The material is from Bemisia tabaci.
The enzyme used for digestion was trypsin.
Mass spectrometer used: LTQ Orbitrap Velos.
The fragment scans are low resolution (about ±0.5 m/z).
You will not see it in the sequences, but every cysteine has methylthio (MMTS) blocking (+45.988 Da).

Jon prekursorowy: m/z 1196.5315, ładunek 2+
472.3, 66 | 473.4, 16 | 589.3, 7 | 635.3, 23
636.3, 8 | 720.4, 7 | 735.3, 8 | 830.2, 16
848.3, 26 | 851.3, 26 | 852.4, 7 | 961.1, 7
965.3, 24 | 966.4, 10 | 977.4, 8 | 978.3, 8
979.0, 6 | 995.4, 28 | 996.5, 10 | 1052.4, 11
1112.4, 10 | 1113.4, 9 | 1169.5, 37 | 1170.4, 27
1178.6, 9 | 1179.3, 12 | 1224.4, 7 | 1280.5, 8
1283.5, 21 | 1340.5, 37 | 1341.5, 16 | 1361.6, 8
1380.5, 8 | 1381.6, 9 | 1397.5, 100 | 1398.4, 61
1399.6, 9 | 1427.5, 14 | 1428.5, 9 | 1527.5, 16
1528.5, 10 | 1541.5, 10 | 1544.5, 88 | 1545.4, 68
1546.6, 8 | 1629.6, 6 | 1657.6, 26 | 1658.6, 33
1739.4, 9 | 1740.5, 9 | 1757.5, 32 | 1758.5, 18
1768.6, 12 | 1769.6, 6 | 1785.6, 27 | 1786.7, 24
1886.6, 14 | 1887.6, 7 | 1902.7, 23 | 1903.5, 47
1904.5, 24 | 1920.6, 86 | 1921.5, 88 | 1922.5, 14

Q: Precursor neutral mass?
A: 2391.048 Da, calculated as (m/z − 1.00728) × 2.

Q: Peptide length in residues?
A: Peptide length = 22 residues.

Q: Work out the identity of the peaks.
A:
y4: 472.3
y5: 635.3
y7: 851.3
y8: 965.3
y9: 1112.4
y10: 1169.5
y11: 1283.5
y12: 1340.5
y13: 1397.5
y14: 1544.5
y15: 1657.6
y16: 1785.6
b7: 735.3
b8: 848.3
b9: 995.4
b10: 1052.4
b13: 1280.5
b14: 1427.5
b15: 1541.5
b17: 1757.5
b18: 1920.6
y13-17: 1380.5
y14-17: 1527.5
y16-17: 1768.6
b6-18: 589.3
b8-18: 830.2
b9-18: 977.4
b17-18: 1739.4
b18-18: 1902.7
y4+i: 473.4
y5+i: 636.3
y7+i: 852.4
y8+i: 966.4
b9+i: 996.5
y10+i: 1170.4
y12+i: 1341.5
y13-17+i: 1381.6
y13+i: 1398.4
b14+i: 1428.5
y14-17+i: 1528.5
y14+i: 1545.4
y15+i: 1658.6
b17+i: 1758.5
y16-17+i: 1769.6
y16+i: 1786.7
b18+i: 1921.5

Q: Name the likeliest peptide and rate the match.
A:
1. CATDAVQIFGGNGFNSEYPVEK	very strong

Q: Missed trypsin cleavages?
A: The peptide contains none.

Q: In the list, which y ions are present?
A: y4, y5, y7, y8, y9, y10, y11, y12, y13, y14, y15 and y16.